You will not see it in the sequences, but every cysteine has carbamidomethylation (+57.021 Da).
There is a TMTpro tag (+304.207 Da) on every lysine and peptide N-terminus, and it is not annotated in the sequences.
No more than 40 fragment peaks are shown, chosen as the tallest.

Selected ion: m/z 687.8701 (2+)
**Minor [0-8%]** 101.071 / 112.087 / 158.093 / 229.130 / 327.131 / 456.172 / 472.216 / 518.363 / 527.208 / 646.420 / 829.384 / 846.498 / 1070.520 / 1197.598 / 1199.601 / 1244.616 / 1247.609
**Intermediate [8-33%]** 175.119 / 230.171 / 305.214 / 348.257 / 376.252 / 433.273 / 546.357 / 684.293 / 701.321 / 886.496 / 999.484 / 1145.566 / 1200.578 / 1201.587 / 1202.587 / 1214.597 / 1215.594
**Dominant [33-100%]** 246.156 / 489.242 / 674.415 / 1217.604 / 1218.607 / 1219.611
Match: AGLQPDNEAR
Match probability: 99%
Modifications: only the fixed ones | Formula: C51[13C]7H96N16[15N]2O20 | Precursor mass error: +2.4 ppm | Observed mass: 1373.726 Da | Order not fixed by the main ion series: P5-D6, N7-E8
Interpreted peaks: Q immonium = 101.071, R-NH3 immonium = 112.087, y1-NH3 = 158.093, y1 = 175.119, y2-NH3 = 229.130, y2 = 246.156, tag ion = 305.214, int PDN = 327.131, a1 = 348.257, b1 = 376.252, b2 = 433.273, int PDNE = 456.172, y4-NH3 = 472.216, y4 = 489.242, a3 = 518.363, int PDNEA = 527.208, b3 = 546.357, a4 = 646.420, b4 = 674.415, y6-NH3 = 684.293, y6 = 701.321, y7 = 829.384, b6 = 886.496, y9 = 999.484

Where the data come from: The material is from Arabidopsis thaliana. Sample conditions: material: seedlings; medium: MS solid medium. The enzyme used for digestion was trypsin. Fragmentation was carried out by HCD, with Q Exactive HF as the instrument.